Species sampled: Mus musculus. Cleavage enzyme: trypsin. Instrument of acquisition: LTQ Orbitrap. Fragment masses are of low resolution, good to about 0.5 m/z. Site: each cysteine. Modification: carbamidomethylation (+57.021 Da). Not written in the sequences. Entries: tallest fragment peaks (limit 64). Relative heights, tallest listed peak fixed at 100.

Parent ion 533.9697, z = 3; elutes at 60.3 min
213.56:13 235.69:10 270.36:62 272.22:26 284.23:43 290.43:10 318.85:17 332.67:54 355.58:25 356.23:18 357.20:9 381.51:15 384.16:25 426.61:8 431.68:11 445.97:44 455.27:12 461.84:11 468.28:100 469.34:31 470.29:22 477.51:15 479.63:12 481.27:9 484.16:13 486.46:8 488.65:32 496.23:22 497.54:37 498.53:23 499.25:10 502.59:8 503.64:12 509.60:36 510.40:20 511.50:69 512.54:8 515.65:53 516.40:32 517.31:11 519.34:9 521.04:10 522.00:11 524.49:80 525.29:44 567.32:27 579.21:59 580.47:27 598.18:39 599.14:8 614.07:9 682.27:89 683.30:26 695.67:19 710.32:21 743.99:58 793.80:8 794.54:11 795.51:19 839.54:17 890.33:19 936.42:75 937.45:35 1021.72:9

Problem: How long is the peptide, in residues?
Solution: Residues: 14.

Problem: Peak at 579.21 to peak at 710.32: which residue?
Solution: Peak-to-peak difference 131.11; matches methionine (M), residue mass 131.04.

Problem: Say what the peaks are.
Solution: 579.21 -> y5+ | 710.32 -> y6+ +M | 839.54 -> y7+ +E | 936.42 -> y8+ +P | 695.67 -> y12++ | 743.99 -> y13++ +P | 235.69 -> b4++ | 567.32 -> b5+ +P | 284.23 -> b5++ | 332.67 -> b6++ +P | 381.51 -> b7++ +P | 890.33 -> b8+ +E | 445.97 -> b8++ | 511.50 -> b9++ +M | 937.45 -> y8+ M+1

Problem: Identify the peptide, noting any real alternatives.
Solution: LPR(+6.02)PPPPEMPESLK(+6.02)
Probability correct: 99%
Other candidates: -

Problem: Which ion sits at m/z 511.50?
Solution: It is b9++ at m/z 511.50: the first 9 residues (LPRPPPPEM), charge 2+.

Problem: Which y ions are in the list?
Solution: y5, y6, y7, y8, y12 and y13.

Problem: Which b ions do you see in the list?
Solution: b4, b5, b6, b7, b8 and b9.

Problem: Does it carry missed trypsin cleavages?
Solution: Missed cleavages: none.